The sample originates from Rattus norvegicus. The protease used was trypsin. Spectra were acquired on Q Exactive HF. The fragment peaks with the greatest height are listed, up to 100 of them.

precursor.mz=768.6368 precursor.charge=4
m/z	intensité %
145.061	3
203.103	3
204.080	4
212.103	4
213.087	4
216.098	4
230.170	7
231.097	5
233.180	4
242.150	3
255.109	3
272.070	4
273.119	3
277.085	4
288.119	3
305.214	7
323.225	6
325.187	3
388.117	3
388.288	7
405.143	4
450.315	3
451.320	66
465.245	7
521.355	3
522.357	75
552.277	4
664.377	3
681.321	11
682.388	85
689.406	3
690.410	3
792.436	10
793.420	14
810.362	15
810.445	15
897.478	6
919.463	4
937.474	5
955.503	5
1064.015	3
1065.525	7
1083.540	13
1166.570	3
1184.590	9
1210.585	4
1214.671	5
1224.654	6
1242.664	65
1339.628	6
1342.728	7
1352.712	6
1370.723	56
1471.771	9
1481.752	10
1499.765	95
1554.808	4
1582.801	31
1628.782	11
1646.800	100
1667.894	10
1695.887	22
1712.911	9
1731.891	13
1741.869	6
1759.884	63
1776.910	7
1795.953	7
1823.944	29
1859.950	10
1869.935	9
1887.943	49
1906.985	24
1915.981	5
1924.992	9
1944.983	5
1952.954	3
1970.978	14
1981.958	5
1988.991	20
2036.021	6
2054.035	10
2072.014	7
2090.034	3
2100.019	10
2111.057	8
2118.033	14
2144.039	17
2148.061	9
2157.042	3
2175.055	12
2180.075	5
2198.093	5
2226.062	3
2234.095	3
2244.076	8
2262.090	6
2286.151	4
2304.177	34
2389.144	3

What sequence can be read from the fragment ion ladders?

A precursor at m/z 768.6368 with charge 4+ means a neutral mass of 3070.518 Da.

Take water plus a proton (19.018) as the start and read the y series from the C-terminus:
y1 451.320: +432.302 = K(+304.21)
y2 522.357: +71.037 = A
y3 682.388: +160.031 = C(+57.02)
y4 810.445: +128.057 = Q
y5 897.478: +87.033 = S
y(n) 1083.540: +186.062 = a gap that may be W, or A + D, or E + G (this step gives no order)
y(n) 1184.590: +101.050 = T
Subtracting the last y ion from MH+: 1886.94 = a stretch of undetermined residues

The b-ion series, read from the N-terminus, with a start of 1.007 (one proton):
b1 465.245: +464.238 = C(+57.02) with the terminal +304.21
b2 552.277: +87.032 = S
b3 681.321: +129.044 = E
b4 810.362: +129.041 = E
b5 1242.664: +432.302 = K(+304.21)
b6 1370.723: +128.059 = Q
b7 1499.765: +129.042 = E
b8 1646.800: +147.035 = M(+15.99)
b9 1759.884: +113.084 = L/I
b10 1887.943: +128.059 = Q
b11 1988.991: +101.048 = T
b12 2118.033: +129.042 = E
b13 2175.055: +57.022 = G
b14 2262.090: +87.035 = S

The peptide matched here is [TMTpro]-C[Carbamidomethyl]SEEK[TMTpro]QEM[Oxidation]LQTEGSQC[Carbamidomethyl]AK[TMTpro]; its mass is calculated as 3070.519 Da. Telling L from I takes more than these masses.

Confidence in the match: confident
Matched peaks:
- 145.061: internal GS
- 203.103: internal TE-CO
- 213.087: internal TE-H2O
- 216.098: internal SQ
- 231.097: internal TE
- 242.150: internal LQ
- 255.109: internal GSQ-H2O
- 273.119: internal GSQ
- 277.085: internal EM[Oxidation]
- 288.119: internal TEG
- 305.214: cleaved tag
- 405.143: internal QEM[Oxidation]
- 451.320: y1+
- 465.245: b1+
- 522.357: y2+
- 552.277: b2+
- 664.377: y3-H2O+
- 681.321: b3+
- 682.388: y3+
- 690.410: internal EK[TMTpro]Q
- 792.436: y4-H2O+
- 793.420: y4-NH3+
- 810.362: b4+
- 810.445: y4+
- 897.478: y5+
- 937.474: y6-NH3+
- 1065.525: y7-H2O+
- 1083.540: y7+
- 1166.570: y8-H2O+
- 1184.590: y8+
- 1214.671: a5+
- 1224.654: b5-H2O+
- 1242.664: b5+
- 1342.728: a6+
- 1352.712: b6-H2O+
- 1370.723: b6+
- 1471.771: a7+
- 1481.752: b7-H2O+
- 1499.765: b7+
- 1582.801: b8-CH4SO+
- 1628.782: b8-H2O+
- 1646.800: b8+
- 1695.887: b9-CH4SO+
- 1731.891: a9+
- 1741.869: b9-H2O+
- 1759.884: b9+
- 1823.944: b10-CH4SO+
- 1859.950: a10+
- 1869.935: b10-H2O+
- 1887.943: b10+
- 1924.992: b11-CH4SO+
- 1970.978: b11-H2O+
- 1988.991: b11+
- 2054.035: b12-CH4SO+
- 2090.034: a12+
- 2100.019: b12-H2O+
- 2111.057: b13-CH4SO+
- 2118.033: b12+
- 2157.042: b13-H2O+
- 2175.055: b13+
- 2198.093: b14-CH4SO+
- 2234.095: a14+
- 2244.076: b14-H2O+
- 2262.090: b14+